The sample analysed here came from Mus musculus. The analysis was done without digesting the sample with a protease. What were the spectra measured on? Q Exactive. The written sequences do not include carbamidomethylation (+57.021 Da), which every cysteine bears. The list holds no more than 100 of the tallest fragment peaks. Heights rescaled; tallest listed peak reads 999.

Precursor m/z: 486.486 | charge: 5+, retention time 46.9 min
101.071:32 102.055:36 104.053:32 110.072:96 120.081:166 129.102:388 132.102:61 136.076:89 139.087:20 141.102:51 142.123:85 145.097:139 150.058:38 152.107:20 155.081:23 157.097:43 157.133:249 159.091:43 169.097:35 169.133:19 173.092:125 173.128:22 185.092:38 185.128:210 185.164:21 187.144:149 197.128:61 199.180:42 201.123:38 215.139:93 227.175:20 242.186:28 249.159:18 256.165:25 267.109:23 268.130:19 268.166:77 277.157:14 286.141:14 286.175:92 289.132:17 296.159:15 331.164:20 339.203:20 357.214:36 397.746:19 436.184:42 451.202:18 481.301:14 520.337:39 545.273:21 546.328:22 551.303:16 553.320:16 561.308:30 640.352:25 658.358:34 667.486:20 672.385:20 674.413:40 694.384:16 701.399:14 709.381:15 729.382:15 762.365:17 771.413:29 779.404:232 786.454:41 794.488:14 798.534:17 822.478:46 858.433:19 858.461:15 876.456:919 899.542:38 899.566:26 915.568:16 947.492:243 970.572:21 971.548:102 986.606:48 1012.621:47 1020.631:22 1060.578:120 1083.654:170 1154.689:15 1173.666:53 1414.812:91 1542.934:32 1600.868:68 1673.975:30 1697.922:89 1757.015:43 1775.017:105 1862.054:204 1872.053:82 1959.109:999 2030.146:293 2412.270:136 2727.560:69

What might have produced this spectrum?
- ITALAPSTMKIKIIAPPERKYS, 99%

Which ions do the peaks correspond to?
[(1959.109, "y17"), (876.456, "y7"), (2030.146, "y18"), (157.133, "internal AL-CO"), (947.492, "y8"), (779.404, "y6"), (185.128, "internal AL"), (1862.054, "y16"), (187.144, "a2"), (145.097, "internal TA-CO"), (173.092, "internal TA"), (1060.578, "y9"), (1775.017, "y15"), (971.548, "y17-NH3++"), (215.139, "b2"), (286.175, "b3"), (136.076, "immonium Y"), (268.166, "b3-H2O"), (197.128, "b2-H2O"), (1173.666, "y10"), (141.102, "internal AP-CO"), (157.097, "internal PS-CO"), (1757.015, "y15-H2O"), (199.180, "internal II-CO"), (185.092, "internal PS"), (357.214, "internal TALA"), (102.055, "immonium E"), (169.097, "internal AP"), (658.358, "internal PSTMKI"), (1542.934, "y13"), (104.053, "immonium M"), (1673.975, "y14"), (771.413, "internal PPERKY"), (242.186, "internal KI"), (256.165, "internal ALA"), (155.081, "internal TA-H2O"), (545.273, "internal PSTMK"), (227.175, "internal II"), (268.130, "internal PST-H2O"), (286.141, "internal PST"), (277.157, "y4++")]

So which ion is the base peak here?
That peak, m/z 1959.109, is y17: the last 17 residues (PSTMKIKIIAPPERKYS), charge 1+.